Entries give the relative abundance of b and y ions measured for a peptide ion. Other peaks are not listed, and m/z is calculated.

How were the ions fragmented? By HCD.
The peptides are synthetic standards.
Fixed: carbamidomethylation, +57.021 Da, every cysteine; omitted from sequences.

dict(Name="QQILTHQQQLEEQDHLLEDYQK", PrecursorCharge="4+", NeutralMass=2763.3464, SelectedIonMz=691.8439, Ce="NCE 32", Mz=[147.113,257.124,275.171,438.235,523.269,553.262,682.304,709.333,727.678,761.361,773.855,795.388,799.056,830.397,836.750,849.458,908.472,958.455,1022.485,1045.531], i=[89,52,31,82,29,40,36,24,64,75,37,100,69,66,36,14,65,16,12,13], ann=["y1","b2","y2","y3","y8^2","y4","y5","y11^2","y17^3","y18^3","y12^2","y6","y19^3","y13^2","y20^3","b7","y7","y15^2","y16^2","y8"])

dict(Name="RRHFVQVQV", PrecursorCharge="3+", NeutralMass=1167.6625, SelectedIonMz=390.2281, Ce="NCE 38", Mz=[118.086,157.108,225.638,299.172,313.210,348.706,412.736,450.268,462.270,597.337,696.405,824.464], i=[34,3,11,41,9,51,100,4,7,4,9,10], ann=["y1","b2^2","b3^2","b4^2","b2","b5^2","b6^2","b3","b7^2","b4","b5","b6"])

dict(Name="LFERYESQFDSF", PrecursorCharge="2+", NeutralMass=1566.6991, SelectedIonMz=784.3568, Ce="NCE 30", Mz=[166.086,253.118,261.160,515.214,546.303,838.409,925.441,1053.500,1178.511,1200.568,1315.595,1402.627], i=[57,81,21,7,12,58,27,100,8,34,54,7], ann=["y1","y2","b2","y4","b4","b6","b7","b8","y9","b9","b10","b11"])

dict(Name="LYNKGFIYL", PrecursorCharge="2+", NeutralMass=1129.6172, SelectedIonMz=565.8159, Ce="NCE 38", Mz=[132.102,277.155,295.165,391.198,519.293,576.314,723.382,740.434,836.466,854.477], i=[72,37,97,13,14,17,100,6,29,8], ann=["y1","b2","y2","b3","b4","b5","b6","y6","b7","y7"])

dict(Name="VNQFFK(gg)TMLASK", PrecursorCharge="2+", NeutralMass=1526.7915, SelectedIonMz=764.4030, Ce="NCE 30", Mz=[147.113,214.119,234.145,305.182,342.177,418.266,489.246,520.284,549.307,650.354,657.847,714.869,892.492,1039.560,1186.629,1314.688], i=[28,39,47,45,57,23,12,9,19,67,21,26,55,100,83,14], ann=["y1","b2","y2","y3","b3","y4","b4","y8^2","y5","y6","y10^2","y11^2","y7","y8","y9","y10"])

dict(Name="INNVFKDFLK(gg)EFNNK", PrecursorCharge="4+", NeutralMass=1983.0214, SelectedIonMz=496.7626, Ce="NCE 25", Mz=[147.113,228.134,261.156,375.199,445.247,447.227,488.261,522.267,575.298,577.304,586.305,624.320,772.399,821.933,893.448,978.504], i=[12,23,42,14,11,37,17,38,16,18,35,100,53,31,20,27], ann=["y1","b2","y2","y3","b10^3","y6^2","b11^3","y4","b13^3","y8^2","y13^3","y14^3","y11^2","y12^2","y6","b8"])

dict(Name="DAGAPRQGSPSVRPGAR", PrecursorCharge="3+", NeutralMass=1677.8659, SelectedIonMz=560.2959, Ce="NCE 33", Mz=[175.119,187.071,244.093,315.130,328.204,400.230,420.246,492.273,556.302,640.329,682.879,717.366,746.908,752.884,840.396], i=[46,46,100,23,8,77,15,23,38,38,8,8,8,46,23], ann=["y1","b2","b3","b4","y6^2","y4","y8^2","y10^2","y11^2","b13^2","y13^2","b15^2","y15^2","b16^2","b9"])